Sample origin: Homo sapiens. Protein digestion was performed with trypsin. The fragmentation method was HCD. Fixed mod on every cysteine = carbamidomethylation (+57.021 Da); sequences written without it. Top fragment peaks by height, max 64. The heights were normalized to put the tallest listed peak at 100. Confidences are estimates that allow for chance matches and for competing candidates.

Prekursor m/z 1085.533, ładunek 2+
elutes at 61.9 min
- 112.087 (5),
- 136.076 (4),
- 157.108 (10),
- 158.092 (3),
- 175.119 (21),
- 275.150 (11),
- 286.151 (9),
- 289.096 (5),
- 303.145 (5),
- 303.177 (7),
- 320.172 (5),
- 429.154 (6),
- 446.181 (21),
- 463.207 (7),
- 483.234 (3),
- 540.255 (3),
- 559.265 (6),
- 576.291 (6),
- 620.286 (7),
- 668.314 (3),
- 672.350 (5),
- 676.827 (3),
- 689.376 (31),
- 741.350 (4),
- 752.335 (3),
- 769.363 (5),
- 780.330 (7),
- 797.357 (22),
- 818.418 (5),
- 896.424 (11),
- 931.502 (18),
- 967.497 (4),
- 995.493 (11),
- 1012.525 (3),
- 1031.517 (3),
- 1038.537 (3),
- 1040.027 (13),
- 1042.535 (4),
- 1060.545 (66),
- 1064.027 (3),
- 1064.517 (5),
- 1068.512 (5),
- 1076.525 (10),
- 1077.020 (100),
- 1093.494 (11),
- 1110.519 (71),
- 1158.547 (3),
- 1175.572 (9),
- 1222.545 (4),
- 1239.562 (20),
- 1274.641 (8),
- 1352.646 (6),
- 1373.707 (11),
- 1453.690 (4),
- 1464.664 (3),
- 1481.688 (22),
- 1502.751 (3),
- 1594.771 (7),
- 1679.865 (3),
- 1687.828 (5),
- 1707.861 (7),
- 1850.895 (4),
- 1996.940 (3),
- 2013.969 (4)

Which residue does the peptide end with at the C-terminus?
R = arginine.

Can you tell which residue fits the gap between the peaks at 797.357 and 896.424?
With a residue mass of 99.068, valine (V) matches the gap of 99.067.

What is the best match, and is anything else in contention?
  RYYGGAEVVDEIELLCQR	99%

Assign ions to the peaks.
112.087 imm R-NH3, 136.076 imm Y, 157.108 y1-H2O, 158.092 y1-NH3, 175.119 y1, 286.151 y2-NH3, 289.096 internal CQ, 303.145 b2-NH3, 303.177 y2, 320.172 b2, 446.181 y3-NH3, 463.207 y3, 483.234 b3, 540.255 b4, 559.265 y4-NH3, 576.291 y4, 620.286 b11++, 668.314 b6, 672.350 y5-NH3, 676.827 b12++, 689.376 y5, 741.350 b13++, 769.363 a7, 780.330 b7-NH3, 797.357 b7, 818.418 y6, 896.424 b8, 931.502 y7, 967.497 a9, 995.493 b9, 1042.535 y8-H2O, 1060.545 y8, 1076.525 prec-H2O++, 1077.020 prec-NH3++, 1093.494 b10-NH3, 1110.519 b10, 1158.547 y9-NH3, 1175.572 y9, 1222.545 b11-NH3, 1239.562 b11, 1274.641 y10, 1352.646 b12, 1373.707 y11, 1453.690 a13, 1464.664 b13-NH3, 1481.688 b13, 1502.751 y12, 1594.771 b14, 1679.865 a15, 1687.828 y15, 1707.861 b15, 1850.895 y16, 1996.940 y17-NH3, 2013.969 y17

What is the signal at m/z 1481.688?
The peak at m/z 1481.688 is assigned to b13, which represents the first 13 residues (RYYGGAEVVDEIE), charge 1+.

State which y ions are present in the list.
y1, y2, y3, y4, y5, y6, y7, y8, y9, y10, y11, y12, y15, y16 and y17.

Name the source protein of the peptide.
Serine hydroxymethyltransferase, mitochondrial (SHMT2, P34897), residues 104 to 121.

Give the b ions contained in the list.
b2, b3, b4, b6, b7, b8, b9, b10, b11, b12, b13, b14 and b15.